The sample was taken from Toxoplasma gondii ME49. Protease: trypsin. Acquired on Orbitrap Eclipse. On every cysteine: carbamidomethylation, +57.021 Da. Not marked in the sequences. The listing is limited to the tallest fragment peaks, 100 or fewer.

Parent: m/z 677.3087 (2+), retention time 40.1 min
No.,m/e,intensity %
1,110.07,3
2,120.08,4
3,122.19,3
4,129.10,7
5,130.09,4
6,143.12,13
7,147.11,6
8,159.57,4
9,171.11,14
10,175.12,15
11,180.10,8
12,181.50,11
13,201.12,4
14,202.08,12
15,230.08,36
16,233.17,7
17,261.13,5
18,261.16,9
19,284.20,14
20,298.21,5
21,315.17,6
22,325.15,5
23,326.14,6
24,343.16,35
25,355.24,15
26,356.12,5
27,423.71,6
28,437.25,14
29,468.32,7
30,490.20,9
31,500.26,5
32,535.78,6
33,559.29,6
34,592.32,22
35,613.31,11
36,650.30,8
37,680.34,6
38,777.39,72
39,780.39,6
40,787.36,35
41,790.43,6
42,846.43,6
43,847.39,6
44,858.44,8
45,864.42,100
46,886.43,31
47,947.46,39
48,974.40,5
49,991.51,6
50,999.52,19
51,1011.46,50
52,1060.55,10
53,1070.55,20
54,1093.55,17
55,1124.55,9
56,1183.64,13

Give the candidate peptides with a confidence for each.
{"NDLM[Oxidation]SPNEYVR": "99%"}

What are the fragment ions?
ion	m/z
y1	175.12
y3	437.25
y5	680.34
y6	777.39
y7	864.42
y8	1011.46
y9	1124.55
b2	230.08
b3	343.16
b4	490.20
y7-NH3	847.39
y7-H2O(2+)	423.71
y8-CH4SO	947.46
y9-CH4SO	1060.55
b3-H2O	325.15
b3-NH3	326.14
a2	202.08
a3	315.17
internal-LM[Oxidation]	261.13

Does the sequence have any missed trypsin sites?
No.

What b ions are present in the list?
b2, b3 and b4.

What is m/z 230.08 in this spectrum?
The signal at m/z 230.08 is annotated b2: the first 2 residues (ND), charge 1+.